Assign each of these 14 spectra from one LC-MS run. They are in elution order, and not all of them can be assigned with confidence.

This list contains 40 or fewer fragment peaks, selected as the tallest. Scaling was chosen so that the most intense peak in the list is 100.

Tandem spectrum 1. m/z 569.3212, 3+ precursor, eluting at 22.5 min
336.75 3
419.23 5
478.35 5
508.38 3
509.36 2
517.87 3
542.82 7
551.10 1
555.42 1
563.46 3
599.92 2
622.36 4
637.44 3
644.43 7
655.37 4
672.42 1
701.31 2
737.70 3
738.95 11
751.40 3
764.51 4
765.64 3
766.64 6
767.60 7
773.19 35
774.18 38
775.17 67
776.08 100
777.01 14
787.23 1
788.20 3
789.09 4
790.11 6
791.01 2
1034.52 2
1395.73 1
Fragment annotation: y2 +GK(+304.21) 508.38, y3 +N 622.36, y7 1034.52, y7(2+) 517.87, b1 +(+304.21)-N 419.23, b3 +PR 672.42, b3(2+) 336.75, b6(2+) +PGE 478.35, b7(2+) +E 542.82, b8(2+) +N 599.92, b3-NH3 655.37, parent-H2O(3+) 563.46
Ranked matches: {"(+304.21)-NPRPGEENGK(+304.21)": "90%"}
Protein match: Guanylate kinase (GUK1, Q16774); Protein positions: 42-51; Taxon: Homo sapiens

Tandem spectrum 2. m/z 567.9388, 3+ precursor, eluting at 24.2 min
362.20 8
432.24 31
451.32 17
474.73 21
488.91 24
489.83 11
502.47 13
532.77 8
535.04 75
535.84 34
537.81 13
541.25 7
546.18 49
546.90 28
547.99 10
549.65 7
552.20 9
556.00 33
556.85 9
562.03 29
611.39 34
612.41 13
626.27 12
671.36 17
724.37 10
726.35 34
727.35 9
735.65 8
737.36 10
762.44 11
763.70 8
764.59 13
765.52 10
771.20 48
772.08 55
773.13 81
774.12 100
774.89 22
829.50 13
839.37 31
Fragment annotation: y1 +K(+304.21) 451.32, y2 +C(+57.02) 611.39, y3 +D 726.35, y4(2+) +H 432.24, b3 +(+304.21)-C(+57.02)MQ 724.37, b4 +D 839.37, b5(2+) +H 488.91, b6(2+) +D 546.18, b7(2+) +C(+57.02) 626.27, parent-H2O(3+) 562.03, y2+i 612.41, y3+i 727.35
Ranked matches: {"(+304.21)-C(+57.02)MQDHDC(+57.02)K(+304.21)": "99%"}
Protein match: NAD(+) hydrolase SARM1 (SARM1, Q6SZW1); Protein positions: 629-636; Taxon: Homo sapiens

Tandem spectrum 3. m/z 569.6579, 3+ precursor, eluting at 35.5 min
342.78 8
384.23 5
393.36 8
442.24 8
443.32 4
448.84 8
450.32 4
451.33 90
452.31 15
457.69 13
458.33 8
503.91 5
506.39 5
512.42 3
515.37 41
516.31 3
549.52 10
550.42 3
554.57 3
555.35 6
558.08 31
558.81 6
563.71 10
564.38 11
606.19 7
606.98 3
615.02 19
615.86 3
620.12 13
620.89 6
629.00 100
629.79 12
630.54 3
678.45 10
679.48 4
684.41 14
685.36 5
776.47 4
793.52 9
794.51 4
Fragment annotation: y1 +K(+304.21) 451.33, y2 +I 564.38, y3 +N 678.45, y4 +D 793.52, y6(2+) +TE 512.42, b1 +(+304.21)-H 442.24, b2 +L 555.35, b3 +E 684.41, b4(2+) +T 393.36, b5(2+) +E 457.69, b6(2+) +D 515.37, b8(2+) +NI 629.00, y4-NH3 776.47, b5-H2O(2+) 448.84, y1+i 452.31, y3+i 679.48, b3+i 685.36, y4+i 794.51
Ranked matches: {"(+304.21)-HLETEDNIK(+304.21)": "99%"}
Protein match: Retinal-specific phospholipid-transporting ATPase ABCA4 (ABCA4, P78363); Protein positions: 1608-1616; Taxon: Homo sapiens

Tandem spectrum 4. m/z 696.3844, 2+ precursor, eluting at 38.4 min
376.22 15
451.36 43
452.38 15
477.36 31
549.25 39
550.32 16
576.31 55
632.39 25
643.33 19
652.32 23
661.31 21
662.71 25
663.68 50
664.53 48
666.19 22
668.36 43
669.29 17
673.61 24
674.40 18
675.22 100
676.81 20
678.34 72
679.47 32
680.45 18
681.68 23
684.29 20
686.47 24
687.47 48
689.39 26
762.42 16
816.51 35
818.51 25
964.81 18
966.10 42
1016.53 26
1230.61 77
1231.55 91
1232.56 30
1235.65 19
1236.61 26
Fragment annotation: y7 816.51, y9 +AE 1016.53, b1 +(+304.21)-A 376.22, b3 +AE 576.31, b4 +L 689.39, a4 661.31, parent-H2O(2+) 687.47
Ranked matches: {"(+304.21)-AAELPPGNYR": "90%"}
Protein match: Beta-crystallin B1 (CRYBB1, P53674); Protein positions: 51-60; Taxon: Homo sapiens

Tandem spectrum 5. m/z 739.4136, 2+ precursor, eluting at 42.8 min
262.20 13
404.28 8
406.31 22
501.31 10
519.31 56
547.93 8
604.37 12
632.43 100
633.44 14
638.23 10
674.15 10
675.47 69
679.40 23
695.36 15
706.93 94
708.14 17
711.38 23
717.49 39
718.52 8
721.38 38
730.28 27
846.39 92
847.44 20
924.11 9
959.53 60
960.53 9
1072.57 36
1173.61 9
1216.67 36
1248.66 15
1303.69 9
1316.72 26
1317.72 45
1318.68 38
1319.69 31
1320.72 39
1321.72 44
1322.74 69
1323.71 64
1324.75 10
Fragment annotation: y2 +SR 262.20, y7 846.39, y8 +L 959.53, y9 +L 1072.57, b1 +(+304.21)-T 406.31, b3 +LL 632.43, b8 1216.67, b9 +S 1303.69, b2-H2O 501.31, b4-H2O 711.38, a3 604.37, b2 or y4 519.31, parent-H2O(2+) 730.28, b3+i 633.44, y7+i 847.44, y8+i 960.53
Ranked matches: {"(+304.21)-TLLPTEQESR": "99%"}
Protein match: PHD finger protein 24 (PHF24, Q9UPV7); Protein positions: 360-369; Taxon: Homo sapiens

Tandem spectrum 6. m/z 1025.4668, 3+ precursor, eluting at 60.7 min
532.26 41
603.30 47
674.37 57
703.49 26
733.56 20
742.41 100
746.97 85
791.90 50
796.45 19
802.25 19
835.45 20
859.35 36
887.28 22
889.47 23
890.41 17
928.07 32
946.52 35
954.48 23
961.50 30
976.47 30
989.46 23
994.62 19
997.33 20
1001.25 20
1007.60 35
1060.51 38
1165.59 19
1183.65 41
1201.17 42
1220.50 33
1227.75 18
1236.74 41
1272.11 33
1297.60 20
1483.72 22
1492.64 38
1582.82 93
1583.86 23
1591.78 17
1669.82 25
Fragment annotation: y5 532.26, y6 +A 603.30, y7 +A 674.37, y10 +GGA 859.35, y13 +GGS 1060.51, y14 +C(+57.02) 1220.50, y17(2+) +GGA 703.49, y18 +S 1492.64, y18(2+) 746.97, y19 +V 1591.78, y19(2+) 796.45, y20(2+) +W 889.47, b5 954.48, b7 +TQ 1183.65, b8 +N 1297.60, b9 +W 1483.72, b9(2+) 742.41, b10 +V 1582.82, b10(2+) 791.90, b11 +S 1669.82, b11(2+) 835.45, b14(2+) +GGA 928.07, b21(2+) 1201.17, b22(2+) +A 1236.74, b23(2+) +A 1272.11, b22-H2O(2+) 1227.75, y11 or y21(2+) 946.52, b7-H2O or b20(2+) 1165.59, b10+i 1583.86
Ranked matches: {"(+304.21)-LYDEETQNWVSGGAC(+57.02)GGSGGAAAGDQGR": "99%"}
Protein match: Probable E3 ubiquitin-protein ligase HECTD4 (HECTD4, Q9Y4D8); Protein positions: 2800-2827; Taxon: Homo sapiens

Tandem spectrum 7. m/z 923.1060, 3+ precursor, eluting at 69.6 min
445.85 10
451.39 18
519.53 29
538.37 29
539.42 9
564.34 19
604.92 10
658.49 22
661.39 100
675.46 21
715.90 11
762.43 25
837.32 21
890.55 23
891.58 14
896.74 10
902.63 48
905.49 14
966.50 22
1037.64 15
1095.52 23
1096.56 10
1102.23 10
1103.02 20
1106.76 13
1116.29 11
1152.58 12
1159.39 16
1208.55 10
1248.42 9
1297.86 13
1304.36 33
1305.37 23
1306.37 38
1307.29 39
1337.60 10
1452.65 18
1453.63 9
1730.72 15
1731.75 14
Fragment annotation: y1 +K(+304.21) 451.39, y2 +S 538.37, y3 +H 675.46, y4 +S 762.43, y6 +GA 890.55, y6(2+) 445.85, y7 +F 1037.64, y7(2+) 519.53, y8 +D 1152.58, y9(2+) +Y 658.49, y10(2+) +D 715.90, b3 +(+304.21)-SGD 564.34, b6 +SWE 966.50, b7 +E 1095.52, b8 +L 1208.55, b8(2+) 604.92, b9 +E 1337.60, b10 +D 1452.65, b12 +YD 1730.72, b17-H2O(2+) 1106.76, b5 or y12(2+) 837.32, y2+i 539.42, y6+i 891.58, b7+i 1096.56, b10+i 1453.63, b12+i 1731.75
Ranked matches: {"(+304.21)-SGDSWEELEDYDFGASHSK(+304.21)": "99%"}
Protein match: Serine/threonine-protein kinase MAK (MAK, P20794); Protein positions: 403-421; Taxon: Homo sapiens

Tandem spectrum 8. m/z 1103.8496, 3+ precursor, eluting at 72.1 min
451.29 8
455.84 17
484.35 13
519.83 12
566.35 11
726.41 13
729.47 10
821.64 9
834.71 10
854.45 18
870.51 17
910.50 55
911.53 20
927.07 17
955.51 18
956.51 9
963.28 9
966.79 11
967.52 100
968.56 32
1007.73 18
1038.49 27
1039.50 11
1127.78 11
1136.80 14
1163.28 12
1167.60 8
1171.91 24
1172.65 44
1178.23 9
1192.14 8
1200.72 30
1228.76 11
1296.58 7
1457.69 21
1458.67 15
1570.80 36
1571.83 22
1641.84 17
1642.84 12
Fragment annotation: y1 +K(+304.21) 451.29, y2 +D 566.35, y3 +C(+57.02) 726.41, y5 +PS 910.50, y5(2+) 455.84, y6 +G 967.52, y6(2+) 484.35, y7 +A 1038.49, y7(2+) 519.83, y8 +E 1167.60, y9 +E 1296.58, y12(2+) +DQE 834.71, y13(2+) +A 870.51, y14(2+) +I 927.07, y19(2+) 1178.23, y20(2+) +T 1228.76, b5 854.45, b6 +T 955.51, b11 1457.69, b11(2+) 729.47, b12 +I 1570.80, b13 +A 1641.84, b13(2+) 821.64, b16(2+) +DQE 1007.73, b18(2+) +EE 1136.80, b19(2+) +A 1171.91, b20(2+) +G 1200.72, b18-H2O(2+) 1127.78, b19-H2O(2+) 1163.28, y5+i 911.53, b6+i 956.51, y6+i 968.56, y7+i 1039.50, b11+i 1458.67, b12+i 1571.83, b13+i 1642.84
Ranked matches: {"(+304.21)-SFDSLTGC(+57.02)GDIIADQEEEAGPSC(+57.02)DK(+304.21)": "99%"}
Protein match: APC membrane recruitment protein 2 (AMER2, Q8N7J2); Protein positions: 374-398; Taxon: Homo sapiens

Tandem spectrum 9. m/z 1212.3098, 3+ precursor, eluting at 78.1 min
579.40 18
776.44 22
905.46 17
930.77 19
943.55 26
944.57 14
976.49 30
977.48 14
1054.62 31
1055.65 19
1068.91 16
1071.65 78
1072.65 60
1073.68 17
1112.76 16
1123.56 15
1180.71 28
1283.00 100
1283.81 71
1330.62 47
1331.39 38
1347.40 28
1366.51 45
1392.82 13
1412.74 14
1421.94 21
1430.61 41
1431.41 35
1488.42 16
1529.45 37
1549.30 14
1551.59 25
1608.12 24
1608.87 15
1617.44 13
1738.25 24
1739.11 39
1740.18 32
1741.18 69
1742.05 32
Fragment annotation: y5 579.40, y9 943.55, y10 +Q 1071.65, y13 +PED 1412.74, y24(2+) 1330.62, y26(2+) +EA 1430.61, b4 776.44, b5 +E 905.46, b6 +A 976.49, b14(2+) 930.77, b16(2+) +LY 1068.91, b20(2+) 1283.00, y10-NH3 1054.62, y9+i 944.57, b6+i 977.48, y10-NH3+i 1055.65, y10+i 1072.65
Ranked matches: {"(+304.21)-VQEDEAPPRPPLPELYSPEDQPPAVPPLPR": "90%"}

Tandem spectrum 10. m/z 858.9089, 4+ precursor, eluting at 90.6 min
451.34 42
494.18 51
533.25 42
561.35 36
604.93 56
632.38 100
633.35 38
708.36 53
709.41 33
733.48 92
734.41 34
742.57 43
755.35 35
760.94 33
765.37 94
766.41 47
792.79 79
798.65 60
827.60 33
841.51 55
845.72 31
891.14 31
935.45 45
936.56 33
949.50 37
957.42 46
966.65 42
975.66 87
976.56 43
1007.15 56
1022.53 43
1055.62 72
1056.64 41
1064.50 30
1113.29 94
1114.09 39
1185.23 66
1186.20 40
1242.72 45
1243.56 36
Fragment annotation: y4 494.18, y6 +TL 708.36, y7 +G 765.37, y9 +GI 935.45, y10 +S 1022.53, y19(2+) 975.66, y20(2+) +C(+57.02) 1055.62, y21(2+) +D 1113.29, y23(2+) +GS 1185.23, y24(2+) +D 1242.72, b2 +(+304.21)-EV 533.25, b3 +V 632.38, b4 +T 733.48, b6 +SE 949.50, b7 +D 1064.50, b3+i 633.35, b4+i 734.41, y7+i 766.41, y9+i 936.56
Ranked matches: {"(+304.21)-EVVTSEDGSDC(+57.02)PEAMDLGTLSGIGTLDGFR": "90%"}
Protein match: Fibrinogen alpha chain (FGA, P02671); Protein positions: 481-510; Taxon: Homo sapiens

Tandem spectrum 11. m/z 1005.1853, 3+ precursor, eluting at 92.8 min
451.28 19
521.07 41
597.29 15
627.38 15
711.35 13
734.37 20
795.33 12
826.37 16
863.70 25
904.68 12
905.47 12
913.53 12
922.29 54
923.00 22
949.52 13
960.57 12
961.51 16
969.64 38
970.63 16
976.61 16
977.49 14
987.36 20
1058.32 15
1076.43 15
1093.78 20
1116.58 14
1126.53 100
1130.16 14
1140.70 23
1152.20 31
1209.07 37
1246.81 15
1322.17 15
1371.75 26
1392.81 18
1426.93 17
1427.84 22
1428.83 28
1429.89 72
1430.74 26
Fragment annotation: y5 597.29, y6 +N 711.35, y8 +FE 987.36, y9 +E 1116.58, y12(2+) +FLK(+304.21) 905.47, y13(2+) +E 969.64, y16(2+) +NLD 1140.70, b5 734.37, b7 +NL 961.51, b8 +D 1076.43, b12(2+) 949.52, b15(2+) +EFE 1152.20, b16(2+) +N 1209.07, b18(2+) +PE 1322.17, b19(2+) +V 1371.75, y13-H2O(2+) 960.57
Ranked matches: {"(+304.21)-GGEADNLDEFLK(+304.21)EFENPEVPR": "99%"}
Protein match: Double-strand-break repair protein rad21 homolog (RAD21, O60216); Protein positions: 407-427; Taxon: Homo sapiens

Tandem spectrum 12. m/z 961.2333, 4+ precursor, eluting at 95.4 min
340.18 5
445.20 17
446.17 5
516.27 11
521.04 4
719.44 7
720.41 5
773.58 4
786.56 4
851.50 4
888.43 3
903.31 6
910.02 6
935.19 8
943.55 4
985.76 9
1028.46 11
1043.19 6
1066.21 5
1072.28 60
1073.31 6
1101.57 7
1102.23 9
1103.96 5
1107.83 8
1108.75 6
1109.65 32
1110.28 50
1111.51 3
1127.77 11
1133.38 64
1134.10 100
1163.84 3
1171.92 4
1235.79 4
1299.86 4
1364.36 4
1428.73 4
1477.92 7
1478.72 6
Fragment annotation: y4 445.20, y5 +A 516.27, y8 +QML 888.43, b4 719.44, b15(2+) 1043.19, b16(2+) +E 1107.83, b17(2+) +Q 1171.92, b18(2+) +Q 1235.79, b19(2+) +Q 1299.86, b20(2+) +E 1364.36, b22(2+) +QV 1477.92, y4+i 446.17
Ranked matches: {"(+304.21)-TLSLPELEQQQEQQQEQQQEQVQMLAPLES": "60%", "another sequence or form": "40%"}

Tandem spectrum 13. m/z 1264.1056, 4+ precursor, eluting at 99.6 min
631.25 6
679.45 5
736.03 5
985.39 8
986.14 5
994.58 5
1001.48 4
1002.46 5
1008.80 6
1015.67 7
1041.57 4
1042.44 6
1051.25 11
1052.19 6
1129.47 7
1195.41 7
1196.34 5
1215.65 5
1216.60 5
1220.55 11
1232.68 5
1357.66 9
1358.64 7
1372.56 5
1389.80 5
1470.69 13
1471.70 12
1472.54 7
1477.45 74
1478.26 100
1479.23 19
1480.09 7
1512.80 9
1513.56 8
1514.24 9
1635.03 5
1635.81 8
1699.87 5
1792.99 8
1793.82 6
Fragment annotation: y5 1041.57, y22(2+) 1477.45, y22(3+) 985.39, y23(2+) +A 1512.80, y23(3+) 1008.80, y25(2+) +DE 1635.03, b4 631.25, b7 +EQL 1001.48, b8 +Q 1129.47, b10 +DI 1357.66, b11 +L 1470.69, b17(2+) 1051.25, b10+i 1358.64, b11+i 1471.70
Ranked matches: {"(+304.21)-SPAAEQLQDILGEEDEAPNPTLFTEMDTLQHDGDQM(+15.99)EWK(+304.21)": "75%", "(+304.21)-SPAAEQLQDILGEEDEAPNPTLFTEM(+15.99)DTLQHDGDQMEWK(+304.21)": "15%"}
Protein match: Electrogenic sodium bicarbonate cotransporter 4 (SLC4A5, Q9BY07); Protein positions: 92-130; Taxon: Homo sapiens

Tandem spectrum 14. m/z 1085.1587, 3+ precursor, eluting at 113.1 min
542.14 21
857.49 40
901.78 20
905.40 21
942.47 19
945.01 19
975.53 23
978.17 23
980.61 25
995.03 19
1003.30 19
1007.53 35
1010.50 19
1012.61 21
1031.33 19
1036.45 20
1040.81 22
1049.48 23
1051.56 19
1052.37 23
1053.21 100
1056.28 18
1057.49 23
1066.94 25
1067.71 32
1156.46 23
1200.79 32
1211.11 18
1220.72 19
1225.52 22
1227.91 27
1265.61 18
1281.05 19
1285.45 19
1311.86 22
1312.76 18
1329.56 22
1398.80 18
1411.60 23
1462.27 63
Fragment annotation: y8 1007.53, y10 +SM 1225.52, y12 +GE 1411.60, b5 942.47, b6 +D 1057.49, b9 +VEL 1398.80, b12(2+) +EDA 857.49, b22(2+) 1462.27, y18(2+) or b16-H2O(2+) 1049.48, y20(2+) or b7 1156.46
Ranked matches: {"(+304.21)-DFDFLDVELEDAEGESMDNFNWGVR": "90%"}
Protein match: Protein furry homolog-like (FRYL, O94915); Protein positions: 2427-2451; Taxon: Homo sapiens

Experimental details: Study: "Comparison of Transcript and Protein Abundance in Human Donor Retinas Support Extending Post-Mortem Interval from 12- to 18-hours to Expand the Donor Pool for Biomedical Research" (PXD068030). In terms of species, the sample is from Homo sapiens. The peptides result from digestion with trypsin. The spectra come from Orbitrap Eclipse, and fragmentation was by CID. Fragment masses are of low resolution, good to about 0.5 m/z.